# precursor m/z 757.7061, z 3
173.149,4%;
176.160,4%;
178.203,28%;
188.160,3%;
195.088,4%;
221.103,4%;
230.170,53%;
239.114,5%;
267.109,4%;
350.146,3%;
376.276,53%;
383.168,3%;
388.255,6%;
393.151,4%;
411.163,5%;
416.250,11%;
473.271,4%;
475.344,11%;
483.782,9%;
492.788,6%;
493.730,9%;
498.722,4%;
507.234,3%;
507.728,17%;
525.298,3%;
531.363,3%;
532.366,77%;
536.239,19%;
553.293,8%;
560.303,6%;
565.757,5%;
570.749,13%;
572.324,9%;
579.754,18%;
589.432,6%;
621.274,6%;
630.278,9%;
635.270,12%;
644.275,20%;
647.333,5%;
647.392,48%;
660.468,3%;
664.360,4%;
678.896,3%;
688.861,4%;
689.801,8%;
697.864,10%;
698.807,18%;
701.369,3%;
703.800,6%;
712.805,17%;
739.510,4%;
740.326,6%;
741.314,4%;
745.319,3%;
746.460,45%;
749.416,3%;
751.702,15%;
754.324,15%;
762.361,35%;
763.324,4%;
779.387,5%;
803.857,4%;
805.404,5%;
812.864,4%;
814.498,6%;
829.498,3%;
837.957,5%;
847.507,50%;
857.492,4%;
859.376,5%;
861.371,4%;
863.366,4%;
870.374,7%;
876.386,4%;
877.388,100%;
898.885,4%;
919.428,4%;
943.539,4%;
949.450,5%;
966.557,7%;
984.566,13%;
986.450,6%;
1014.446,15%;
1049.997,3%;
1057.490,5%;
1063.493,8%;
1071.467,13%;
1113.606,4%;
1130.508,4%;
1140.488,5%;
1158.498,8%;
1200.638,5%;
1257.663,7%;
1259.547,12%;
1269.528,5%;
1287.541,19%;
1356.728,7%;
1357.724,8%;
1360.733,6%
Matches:
- (+229.16)-WGSSDDHGSEHTVDGVK(+229.16) [99%]
Modified residues: a TMT 6/10/11-plex tag on the N-terminus and a TMT 6/10/11-plex tag on K17
Chemical formula: C91[13C]8H149N25[15N]2O34
Matched intensity: 78%
Bonds covered: 16 of 16
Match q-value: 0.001
From protein: Carbonic anhydrase 3 (Ca3, P16015)
Protein's organism: Mus musculus
Neutral mass: 2270.096 Da
Order not fixed by the main ion series: none
Assigned peaks: 877.388 [b6], 532.366 [y3], 230.170 [intact tag], 376.276 [y1], 847.507 [y6], 647.392 [y4], 746.460 [y5], 762.361 [b5], 644.275 [b10++], 1287.541 [b10], 536.239 [b8++], 579.754 [b9++], 507.728 [b7++], 712.805 [b11++], 751.702 [parent-H2O+++], 754.324 [b12-H2O++], 1014.446 [b7], 570.749 [b9-H2O++], 984.566 [y7], 1071.467 [b8], 635.270 [b10-H2O++], 1259.547 [a10], 416.250 [b1], 475.344 [y2], 697.864 [y11++], 483.782 [y7-H2O++], 1158.498 [b9], 870.374 [b14++], 966.557 [y7-H2O], 1257.663 [y10], 492.788 [y7++], 986.450 [a7], 560.303 [b3], 703.800 [b11-H2O++], 388.255 [a1], 239.114 [int. HT], 1200.638 [y9], 411.163 [int. HGSE], 647.333 [b4], 1269.528 [b10-H2O], 1140.488 [b9-H2O], 859.376 [b6-H2O], 267.109 [int. EH], 898.885 [b15++], 221.103 [int. HT-H2O], 195.088 [int. HG], 1130.508 [a9], 1113.606 [y8], 688.861 [y11-H2O++], 803.857 [b13-H2O++], 473.271 [b2], 861.371 [b14-H2O++], 919.428 [y16-H2O++], 763.324 [b12++], 812.864 [b13++], 498.722 [b7-H2O++], 829.498 [y6-H2O]

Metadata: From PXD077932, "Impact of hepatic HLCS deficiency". The sample under study is from Mus musculus. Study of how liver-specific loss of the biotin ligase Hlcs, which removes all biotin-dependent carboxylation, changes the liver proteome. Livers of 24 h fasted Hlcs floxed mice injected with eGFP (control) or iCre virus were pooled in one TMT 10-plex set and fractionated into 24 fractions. Experimental condition: run type: fraction series; material: liver; genotype: Hlcs floxed; time: 24 h fasted; tmt mix: eGFP-injected control and iCre-injected Hlcs liver knockout; fraction: 16. The protease used was trypsin. Instrument: Orbitrap Fusion Lumos, HCD.